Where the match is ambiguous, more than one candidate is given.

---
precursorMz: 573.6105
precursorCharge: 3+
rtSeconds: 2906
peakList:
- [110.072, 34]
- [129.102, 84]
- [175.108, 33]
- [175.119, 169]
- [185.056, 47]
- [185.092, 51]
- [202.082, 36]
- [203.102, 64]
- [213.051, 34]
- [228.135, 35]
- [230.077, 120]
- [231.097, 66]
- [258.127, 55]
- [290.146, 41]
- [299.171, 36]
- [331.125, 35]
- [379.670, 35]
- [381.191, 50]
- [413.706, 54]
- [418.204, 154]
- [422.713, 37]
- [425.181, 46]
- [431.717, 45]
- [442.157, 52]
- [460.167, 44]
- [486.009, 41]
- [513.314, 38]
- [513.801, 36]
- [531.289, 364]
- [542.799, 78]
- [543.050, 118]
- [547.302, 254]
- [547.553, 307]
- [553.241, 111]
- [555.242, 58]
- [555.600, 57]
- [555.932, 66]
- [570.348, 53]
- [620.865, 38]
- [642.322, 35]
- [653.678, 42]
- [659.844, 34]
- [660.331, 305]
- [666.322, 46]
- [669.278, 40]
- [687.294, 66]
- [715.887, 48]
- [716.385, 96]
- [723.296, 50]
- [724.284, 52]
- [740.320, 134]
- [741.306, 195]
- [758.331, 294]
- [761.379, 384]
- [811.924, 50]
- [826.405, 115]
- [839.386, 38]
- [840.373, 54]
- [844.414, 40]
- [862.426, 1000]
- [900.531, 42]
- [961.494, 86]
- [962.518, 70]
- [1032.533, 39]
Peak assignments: internal TT-CO 175.11 | y1 175.12 | internal TT-H2O 185.09 | a2 202.08 | internal TT 203.10 | b2-NH3 213.05 | internal LN 228.14 | b2 230.08 | internal TE 231.10 | y2 290.15 | internal LNA 299.17 | b3 331.13 | y6++ 381.19 | y3 418.20 | y7-H2O++ 422.71 | y7++ 431.72 | b4-H2O 442.16 | b4 460.17 | y4 531.29 | b5-H2O 555.24 | y5-H2O 642.32 | y5 660.33 | b6-H2O 669.28 | b6 687.29 | b7-H2O 740.32 | b7-NH3 741.31 | b7 758.33 | y6 761.38 | b8-H2O 839.39 | b8-NH3 840.37 | y7-H2O 844.41 | y7 862.43 | y8 961.49 | y9 1032.53
Potential peptides: {"DNTELNAVTTELQDR": "almost certain"}
Modifications: none
Formula: C69H115N21O30
Theoretical neutral mass: 1717.8119 Da
Species: Caenorhabditis elegans
Order taken from the database: D1-N2, L5-N6

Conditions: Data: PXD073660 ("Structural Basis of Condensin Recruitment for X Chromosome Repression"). Taxonomy: Caenorhabditis elegans. Recorded for this sample: treatment: BS3 cross-linking; dose: 0.5 mM BS3; extract: in-gel trypsin digest of cross-linked bands. Protease used: trypsin. These spectra were measured on Orbitrap Ascend.